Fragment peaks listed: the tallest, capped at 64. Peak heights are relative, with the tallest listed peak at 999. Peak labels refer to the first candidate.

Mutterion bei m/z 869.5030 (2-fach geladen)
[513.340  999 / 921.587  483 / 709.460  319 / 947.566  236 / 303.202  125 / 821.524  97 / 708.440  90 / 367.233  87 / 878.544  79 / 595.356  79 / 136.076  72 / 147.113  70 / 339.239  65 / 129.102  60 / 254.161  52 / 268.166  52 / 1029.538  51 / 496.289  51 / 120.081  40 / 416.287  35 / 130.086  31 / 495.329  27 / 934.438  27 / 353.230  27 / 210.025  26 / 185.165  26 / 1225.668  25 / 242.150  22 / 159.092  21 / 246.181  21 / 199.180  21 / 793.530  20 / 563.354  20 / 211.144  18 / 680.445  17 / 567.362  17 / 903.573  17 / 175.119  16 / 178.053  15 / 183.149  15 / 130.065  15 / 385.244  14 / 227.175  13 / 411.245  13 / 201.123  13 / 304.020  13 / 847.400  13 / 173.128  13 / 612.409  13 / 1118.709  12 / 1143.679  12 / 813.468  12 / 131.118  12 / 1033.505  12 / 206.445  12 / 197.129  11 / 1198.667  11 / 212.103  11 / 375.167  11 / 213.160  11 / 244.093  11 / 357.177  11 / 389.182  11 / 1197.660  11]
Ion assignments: 147.113 -> y1 +K, 246.181 -> y2 +V, 303.202 -> y3 +G, 416.287 -> y4 +L, 513.340 -> y5 +P, 612.409 -> y6 +V, 709.460 -> y7 +P, 254.161 -> b2 +RP, 496.289 -> b4 +LE, 595.356 -> b5 +V, 708.440 -> b6 +L, 821.524 -> b7 +L, 878.544 -> b8 +G, 1029.538 -> b9 +C(+47.98), 1225.668 -> b11 +PV, 129.102 -> y1-H2O, 130.086 -> y1-NH3, 567.362 -> a5, 680.445 -> a6, 793.530 -> a7, 1197.660 -> a11, 183.149 -> internal-PL-CO, 185.165 -> internal-VL-CO, 197.129 -> internal-PV, 199.180 -> internal-LL-CO, 211.144 -> internal-PL, 213.160 -> internal-VL, 227.175 -> internal-LL, 268.166 -> internal-PLG, 367.233 -> internal-VPLG, 563.354 -> internal-PVPLGV, 1198.667 -> a11 13C
Ranking:
1. RPLEVLLGC(+47.98)PVPLGVK [fairly confident, 90%]
Modifications: trioxidation on C9; Monoisotopic mass: 1736.9859 Da; Error: +3.2 ppm; Share of listed intensity explained: 66%; Backbone bonds with an ion: 13 of 15; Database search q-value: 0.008; From protein: NACHT, LRR and PYD domains-containing protein 5 (NLRP5, P59047); Protein positions: 647-662; Taxon: Homo sapiens; Precursor neutral mass: 1736.991 Da; Residues the ladder does not order: R1-P2, L3-E4

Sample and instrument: Source species: Homo sapiens. Sample conditions: material: oocyte (single cell); time: metaphase II; treatment: in vitro maturation. Digestion: trypsin. Instrument: Q Exactive HF, HCD.